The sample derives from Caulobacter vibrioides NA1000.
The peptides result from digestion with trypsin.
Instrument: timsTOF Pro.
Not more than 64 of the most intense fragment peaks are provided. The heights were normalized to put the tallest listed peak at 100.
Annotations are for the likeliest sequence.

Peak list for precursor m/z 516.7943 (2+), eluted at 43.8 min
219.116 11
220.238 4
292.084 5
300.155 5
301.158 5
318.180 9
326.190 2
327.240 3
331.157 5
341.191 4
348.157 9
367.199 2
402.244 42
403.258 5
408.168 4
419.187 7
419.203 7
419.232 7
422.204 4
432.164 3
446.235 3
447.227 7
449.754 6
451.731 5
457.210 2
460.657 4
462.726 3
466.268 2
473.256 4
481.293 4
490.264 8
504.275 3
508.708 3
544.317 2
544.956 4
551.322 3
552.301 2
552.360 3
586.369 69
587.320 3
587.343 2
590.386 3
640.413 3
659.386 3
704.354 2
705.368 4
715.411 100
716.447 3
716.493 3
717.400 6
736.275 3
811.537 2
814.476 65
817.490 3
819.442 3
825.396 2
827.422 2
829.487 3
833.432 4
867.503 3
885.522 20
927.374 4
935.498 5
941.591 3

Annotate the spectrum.
y4	402.244
y6	586.369
y7	715.411
y8	814.476
y9	885.522
b2	219.116
b3	318.180
b4	447.227
y9-H2O	867.503
a4	419.232
internal-AVE	300.155

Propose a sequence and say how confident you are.
FAVEAIGLGR
Match confidence: confident, 99%

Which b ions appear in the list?
b2, b3 and b4.

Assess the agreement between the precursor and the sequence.
With a calculated m/z of 516.7955, the error comes to -2.3 ppm.